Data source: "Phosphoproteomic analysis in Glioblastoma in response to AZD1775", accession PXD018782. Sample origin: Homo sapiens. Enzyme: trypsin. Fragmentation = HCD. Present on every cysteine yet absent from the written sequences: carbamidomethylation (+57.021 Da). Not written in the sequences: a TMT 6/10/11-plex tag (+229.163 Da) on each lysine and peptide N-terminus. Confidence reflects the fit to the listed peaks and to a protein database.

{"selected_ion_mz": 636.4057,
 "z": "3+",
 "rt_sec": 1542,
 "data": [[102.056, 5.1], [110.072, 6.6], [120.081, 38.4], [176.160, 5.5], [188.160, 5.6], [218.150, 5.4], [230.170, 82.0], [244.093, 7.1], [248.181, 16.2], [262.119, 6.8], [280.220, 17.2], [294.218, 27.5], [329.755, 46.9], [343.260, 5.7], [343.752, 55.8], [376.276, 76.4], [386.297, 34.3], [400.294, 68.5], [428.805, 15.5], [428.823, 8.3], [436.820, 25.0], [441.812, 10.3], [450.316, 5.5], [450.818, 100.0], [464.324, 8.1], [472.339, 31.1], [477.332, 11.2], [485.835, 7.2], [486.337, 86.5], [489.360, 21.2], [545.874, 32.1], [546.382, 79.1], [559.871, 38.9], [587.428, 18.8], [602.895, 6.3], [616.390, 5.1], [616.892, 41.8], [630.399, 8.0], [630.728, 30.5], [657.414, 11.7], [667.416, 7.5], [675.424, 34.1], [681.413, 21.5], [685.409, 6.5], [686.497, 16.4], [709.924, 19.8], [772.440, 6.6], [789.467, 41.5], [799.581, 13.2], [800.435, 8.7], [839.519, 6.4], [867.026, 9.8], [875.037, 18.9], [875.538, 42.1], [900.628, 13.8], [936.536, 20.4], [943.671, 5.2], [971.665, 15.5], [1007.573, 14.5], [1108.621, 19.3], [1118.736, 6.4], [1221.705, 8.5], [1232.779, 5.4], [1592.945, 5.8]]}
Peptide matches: {"KVREYQVGIK": "98%"}
Mods: only the fixed ones
Elemental formula: C79[13C]12H154N19[15N]3O21
Calculated monoisotopic mass: 1906.1973 Da
Error: -1.0 ppm
Matched intensity: 32%
Bond coverage: 5 of 9
From protein: Transcriptional enhancer factor TEF-5 (TEAD3, Q99594)
Residues: 101-110
Residues the ladder does not order: R3-V7
Marked peaks: y1 376.276 | y2 489.360 | y3 546.382 | y8 1221.705 | b1 587.428 | b1(2+) 294.218 | b2 686.497 | b2(2+) 343.752 | b7(2+) 681.413 | b8(2+) 709.924 | p-18(3+) 630.399 | p-17(3+) 630.728 | imm E 102.056 | tag ion 230.170